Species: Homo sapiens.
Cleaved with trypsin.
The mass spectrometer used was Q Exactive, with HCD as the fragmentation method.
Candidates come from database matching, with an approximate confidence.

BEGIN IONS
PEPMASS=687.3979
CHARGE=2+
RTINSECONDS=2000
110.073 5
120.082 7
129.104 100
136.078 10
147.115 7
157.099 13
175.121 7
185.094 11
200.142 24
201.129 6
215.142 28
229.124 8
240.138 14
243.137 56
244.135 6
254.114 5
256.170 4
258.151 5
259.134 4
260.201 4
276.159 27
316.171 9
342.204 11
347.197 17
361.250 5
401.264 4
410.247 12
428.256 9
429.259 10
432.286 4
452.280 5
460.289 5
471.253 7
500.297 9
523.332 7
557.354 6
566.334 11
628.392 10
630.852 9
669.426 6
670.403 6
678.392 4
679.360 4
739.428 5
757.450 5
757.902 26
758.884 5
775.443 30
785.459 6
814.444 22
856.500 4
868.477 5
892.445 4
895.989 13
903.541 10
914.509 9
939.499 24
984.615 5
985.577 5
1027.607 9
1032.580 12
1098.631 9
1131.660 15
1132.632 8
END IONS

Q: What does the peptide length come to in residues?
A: The peptide is 12 residues long.

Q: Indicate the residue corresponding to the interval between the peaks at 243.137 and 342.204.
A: The separation is 99.067, consistent with valine (V) at residue mass 99.068.

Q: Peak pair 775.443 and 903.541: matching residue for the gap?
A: The gap amounts to 128.098; the matching residue is lysine (K) at residue mass 128.095.

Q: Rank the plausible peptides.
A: IEVEKPFAIAKE (0.99)

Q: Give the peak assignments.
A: 120.082 Imm-F | 215.142 a2 | 243.137 b2 | 256.170 AIA internal | 258.151 y2-H2O | 259.134 y2-NH3 | 276.159 y2 | 316.171 PFA internal | 342.204 b3 | 347.197 y3 | 452.280 y8 2+ | 460.289 y4 | 471.253 b4 | 500.297 PFAIA internal | 566.334 y10 2+ | 628.392 PFAIAK internal | 630.852 y11 2+ | 678.392 y6 | 775.443 y7 | 903.541 y8 | 914.509 b8 | 1027.607 b9 | 1032.580 y9 | 1098.631 b10 | 1131.660 y10

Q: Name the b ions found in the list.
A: b2, b3, b4, b8, b9 and b10.

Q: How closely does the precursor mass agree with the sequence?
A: The computed m/z is 687.3874; the error is therefore +15.3 ppm.